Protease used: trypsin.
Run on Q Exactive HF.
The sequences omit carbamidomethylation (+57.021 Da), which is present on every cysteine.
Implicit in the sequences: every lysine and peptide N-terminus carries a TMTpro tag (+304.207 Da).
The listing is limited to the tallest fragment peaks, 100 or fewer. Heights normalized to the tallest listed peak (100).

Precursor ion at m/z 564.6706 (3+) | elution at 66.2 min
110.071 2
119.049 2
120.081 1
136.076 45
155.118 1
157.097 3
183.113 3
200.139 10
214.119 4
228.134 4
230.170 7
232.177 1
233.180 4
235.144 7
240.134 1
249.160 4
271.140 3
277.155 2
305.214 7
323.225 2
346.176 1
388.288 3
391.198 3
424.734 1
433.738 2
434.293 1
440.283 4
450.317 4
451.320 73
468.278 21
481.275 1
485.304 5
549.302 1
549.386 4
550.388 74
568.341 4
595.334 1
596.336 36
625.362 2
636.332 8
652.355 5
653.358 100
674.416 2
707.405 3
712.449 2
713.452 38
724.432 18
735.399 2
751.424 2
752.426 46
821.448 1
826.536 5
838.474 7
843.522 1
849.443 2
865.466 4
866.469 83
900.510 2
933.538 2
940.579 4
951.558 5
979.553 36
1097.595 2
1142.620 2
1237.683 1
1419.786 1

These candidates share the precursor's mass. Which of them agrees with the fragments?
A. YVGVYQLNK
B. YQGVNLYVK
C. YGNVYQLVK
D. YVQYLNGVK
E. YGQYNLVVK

B: YQGVNLYVK.

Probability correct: 0.99
Fragment matches: 451.32 y(1) | 550.39 y(2) | 713.45 y(3) | 826.54 y(4) | 940.58 y(5) | 468.28 b(1) | 596.34 b(2) | 653.36 b(3) | 752.43 b(4) | 866.47 b(5) | 979.55 b(6) | 1142.62 b(7) | 434.29 y(1)-NH3 | 636.33 b(3)-NH3 | 735.40 b(4)-NH3 | 849.44 b(5)-NH3 | 440.28 a(1) | 568.34 a(2) | 625.36 a(3) | 724.43 a(4) | 838.47 a(5) | 951.56 a(6) | 157.10 internal-GV | 200.14 internal-NL-CO | 214.12 internal-VN | 228.13 internal-NL | 249.16 internal-LY-CO | 271.14 internal-GVN | 277.16 internal-LY | 391.20 internal-NLY | 136.08 imm(Y) | 305.21 cleaved tag